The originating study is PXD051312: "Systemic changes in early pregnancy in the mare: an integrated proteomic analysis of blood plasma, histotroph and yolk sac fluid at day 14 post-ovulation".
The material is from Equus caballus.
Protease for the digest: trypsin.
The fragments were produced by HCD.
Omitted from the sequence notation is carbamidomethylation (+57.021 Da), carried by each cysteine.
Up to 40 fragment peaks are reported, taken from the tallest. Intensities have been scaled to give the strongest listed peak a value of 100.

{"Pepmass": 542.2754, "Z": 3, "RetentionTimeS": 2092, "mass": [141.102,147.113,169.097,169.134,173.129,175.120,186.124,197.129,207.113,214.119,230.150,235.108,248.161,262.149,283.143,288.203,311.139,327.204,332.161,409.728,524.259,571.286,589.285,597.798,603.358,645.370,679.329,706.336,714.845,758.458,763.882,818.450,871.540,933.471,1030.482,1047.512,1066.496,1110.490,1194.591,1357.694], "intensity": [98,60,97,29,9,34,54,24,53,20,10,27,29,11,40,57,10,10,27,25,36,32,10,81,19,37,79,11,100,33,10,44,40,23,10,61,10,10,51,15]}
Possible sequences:
  VPAYFNDSQRQATK [0.99]
Formula: C71H109N21O23; Calculated monoisotopic mass: 1623.8005 Da; Intensity explained: 73%; Measured neutral mass: 1623.804 Da; Termini: one end was not made by the enzyme
Ions assigned:
141.102 int(PA-CO)
147.113 y1
169.097 int(PA)
169.134 a2
197.129 b2
207.113 int(AY-CO)
230.150 y2-H2O
235.108 int(AY)
248.161 y2
283.143 int(YF-CO)
311.139 int(YF)
332.161 int(PAY)
409.728 y7^2
524.259 y9^2
589.285 y10-NH3^2
597.798 y10^2
603.358 y5
679.329 y11^2
706.336 y12-NH3^2
714.845 y12^2
818.450 y7
933.471 y8
1047.512 y9
1194.591 y10